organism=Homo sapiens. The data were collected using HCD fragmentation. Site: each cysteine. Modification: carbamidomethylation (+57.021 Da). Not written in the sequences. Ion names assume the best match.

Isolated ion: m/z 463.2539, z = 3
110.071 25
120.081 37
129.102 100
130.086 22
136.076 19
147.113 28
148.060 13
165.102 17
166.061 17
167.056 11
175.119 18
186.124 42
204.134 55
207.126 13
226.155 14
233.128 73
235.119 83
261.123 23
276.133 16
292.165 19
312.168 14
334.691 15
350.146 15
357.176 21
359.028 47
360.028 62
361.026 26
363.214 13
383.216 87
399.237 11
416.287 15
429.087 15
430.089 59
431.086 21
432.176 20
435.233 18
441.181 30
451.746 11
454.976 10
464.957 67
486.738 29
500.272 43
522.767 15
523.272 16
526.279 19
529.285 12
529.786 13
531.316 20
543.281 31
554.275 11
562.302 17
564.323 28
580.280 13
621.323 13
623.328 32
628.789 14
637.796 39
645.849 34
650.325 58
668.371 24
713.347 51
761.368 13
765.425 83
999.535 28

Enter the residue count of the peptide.
12 amino acid residues.

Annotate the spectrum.
129.102 → y1-18
383.216 → y7^2
235.119 → internal-PH
765.425 → y7
233.128 → a2
204.134 → y2
500.272 → y9^2
186.124 → y2-18
645.849 → y11^2
623.328 → b5
543.281 → b9^2
486.738 → b8^2
564.323 → y10^2
999.535 → y9
147.113 → y1
110.071 → imm(H)
668.371 → y6
261.123 → b2
130.086 → y1-17
531.316 → y5
292.165 → internal-YK
136.076 → imm(Y)
526.279 → internal-YKPH
562.302 → internal-PHDLV
350.146 → internal-PHD
334.691 → y6^2
416.287 → y4
312.168 → b5^2
226.155 → internal-KP
363.214 → internal-KPH
621.323 → b11^2
207.126 → internal-PH-28
451.746 → y8^2

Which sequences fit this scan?
1) PYKPHPHDLVGK - 99%

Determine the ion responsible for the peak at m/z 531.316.
Assignment for m/z 531.316: y5, i.e. the last 5 residues (DLVGK), charge 1+.

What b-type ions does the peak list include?
b2, b5, b8, b9 and b11.

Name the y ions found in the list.
y1, y2, y4, y5, y6, y7, y8, y9, y10 and y11.

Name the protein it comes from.
Proto-oncogene c-Rel (REL, Q04864), residues 71 to 82.